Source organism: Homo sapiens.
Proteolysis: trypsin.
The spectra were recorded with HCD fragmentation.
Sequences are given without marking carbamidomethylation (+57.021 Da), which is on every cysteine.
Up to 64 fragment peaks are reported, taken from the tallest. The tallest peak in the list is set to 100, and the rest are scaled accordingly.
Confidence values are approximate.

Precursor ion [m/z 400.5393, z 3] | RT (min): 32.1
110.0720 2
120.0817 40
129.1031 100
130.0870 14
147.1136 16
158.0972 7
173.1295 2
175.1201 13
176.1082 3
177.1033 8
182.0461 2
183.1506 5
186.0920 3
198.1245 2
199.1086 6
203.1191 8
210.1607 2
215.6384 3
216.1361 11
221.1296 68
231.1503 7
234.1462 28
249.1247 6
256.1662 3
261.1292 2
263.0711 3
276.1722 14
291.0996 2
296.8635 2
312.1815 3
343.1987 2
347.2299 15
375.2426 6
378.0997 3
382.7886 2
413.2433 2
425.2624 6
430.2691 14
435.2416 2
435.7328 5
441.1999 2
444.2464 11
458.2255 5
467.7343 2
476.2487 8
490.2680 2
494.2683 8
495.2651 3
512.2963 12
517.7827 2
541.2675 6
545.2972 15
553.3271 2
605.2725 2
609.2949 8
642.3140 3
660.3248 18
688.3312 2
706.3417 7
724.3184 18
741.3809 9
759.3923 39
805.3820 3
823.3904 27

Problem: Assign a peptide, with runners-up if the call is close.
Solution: TFKVDDM[+15.9949]LSK (confidence 0.99)

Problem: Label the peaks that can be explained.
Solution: imm(F) 120.0817, y1-H2O 129.1031, y1-NH3 130.0870, y1 147.1136, y2-H2O 216.1361, a2 221.1296, y2 234.1462, b2 249.1247, internal M[+15.9949]L 261.1292, internal DM[+15.9949] 263.0711, internal FK 276.1722, internal KVD 343.1987, y3 347.2299, internal FKV 375.2426, internal DDM[+15.9949] 378.0997, y4-CH4SO 430.2691, y8-CH4SO²⁺ 444.2464, internal KVDD 458.2255, y8-NH3²⁺ 467.7343, y8²⁺ 476.2487, internal FKVD 490.2680, y4 494.2683, y9-NH3²⁺ 541.2675, y5-CH4SO 545.2972, y5 609.2949, y6-CH4SO 660.3248, b6-H2O 688.3312, b6 706.3417, y6 724.3184, y7-CH4SO 759.3923, y7-H2O 805.3820, y7 823.3904